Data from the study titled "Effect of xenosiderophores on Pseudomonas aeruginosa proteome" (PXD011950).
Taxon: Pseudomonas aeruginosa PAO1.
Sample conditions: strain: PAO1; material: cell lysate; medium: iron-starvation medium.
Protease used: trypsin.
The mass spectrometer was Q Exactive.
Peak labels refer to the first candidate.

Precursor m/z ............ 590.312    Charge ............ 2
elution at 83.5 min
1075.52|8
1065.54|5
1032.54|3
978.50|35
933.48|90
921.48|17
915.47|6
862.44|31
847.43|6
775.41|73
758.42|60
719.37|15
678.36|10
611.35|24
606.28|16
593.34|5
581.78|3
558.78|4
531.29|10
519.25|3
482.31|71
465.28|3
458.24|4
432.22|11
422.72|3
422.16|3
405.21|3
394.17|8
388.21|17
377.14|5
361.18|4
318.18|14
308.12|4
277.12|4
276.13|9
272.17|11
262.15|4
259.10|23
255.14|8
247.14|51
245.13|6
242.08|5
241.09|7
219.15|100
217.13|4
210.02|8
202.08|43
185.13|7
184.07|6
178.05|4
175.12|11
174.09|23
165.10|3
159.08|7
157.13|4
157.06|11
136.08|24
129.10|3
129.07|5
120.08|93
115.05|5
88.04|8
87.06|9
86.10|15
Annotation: y1+ at 175.12, y3+ at 361.18, y4+ at 432.22, y5+ at 531.29, y6+ at 678.36, y7+ at 775.41, y7++ at 388.21, y8+ at 862.44, y9+ at 933.48, y10+ at 1032.54, b2+ at 247.14, b3+ at 318.18, b4+ at 405.21, y8-H2O++ at 422.72, y9-H2O+ at 915.47, y9-H2O++ at 458.24, a2+ at 219.15, internal AG at 129.07, internal AS at 159.08, internal PF-CO at 217.13, internal PF at 245.13, Imm-F at 120.08
Assignment: FVASPFVAGER (firm)
Mods: none | Chemical formula: C55H82N14O15 | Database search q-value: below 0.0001 | From protein: Probable non-ribosomal peptide synthetase (PA2402, Q9I179) | Order taken from the database: G9-E10
Likely co-fragmented peptide: NSGYFEPLPR, 2+, precursor 590.29. Ions: b2+ at 202.08, b3+ at 259.10, y2+ at 272.17, b4+ at 422.16, y4+ at 482.31, y5+ at 611.35, y6+ at 758.42, y7+ at 921.48, y8+ at 978.50, y9+ at 1065.54